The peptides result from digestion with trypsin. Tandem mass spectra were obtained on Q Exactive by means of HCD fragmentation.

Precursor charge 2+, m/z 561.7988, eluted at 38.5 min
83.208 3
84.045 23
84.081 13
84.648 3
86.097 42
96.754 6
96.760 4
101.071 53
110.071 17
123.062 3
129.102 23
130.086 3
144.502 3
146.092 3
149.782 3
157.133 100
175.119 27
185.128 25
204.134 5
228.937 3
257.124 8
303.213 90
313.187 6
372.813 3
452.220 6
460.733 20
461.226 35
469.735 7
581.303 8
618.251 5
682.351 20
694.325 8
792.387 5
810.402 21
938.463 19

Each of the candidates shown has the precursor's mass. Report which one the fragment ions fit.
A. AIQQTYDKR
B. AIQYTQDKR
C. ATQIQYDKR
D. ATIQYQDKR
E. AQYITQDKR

(A)
b and y ions matched to peaks: 9 for A, 7 for B, 3 for C, 2 for D and 2 for E.

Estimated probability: 0.99
Identified fragments: {"175.119": "y1", "303.213": "y2", "581.303": "y4", "682.351": "y5", "810.402": "y6", "938.463": "y7", "469.735": "y7++", "185.128": "b2", "313.187": "b3", "460.733": "y7-H2O++", "461.226": "y7-NH3++", "157.133": "a2", "257.124": "int(QQ)", "84.045": "imm(Q-NH3)", "84.081": "imm(K-NH3)", "86.097": "imm(L/I)", "101.071": "imm(Q)"}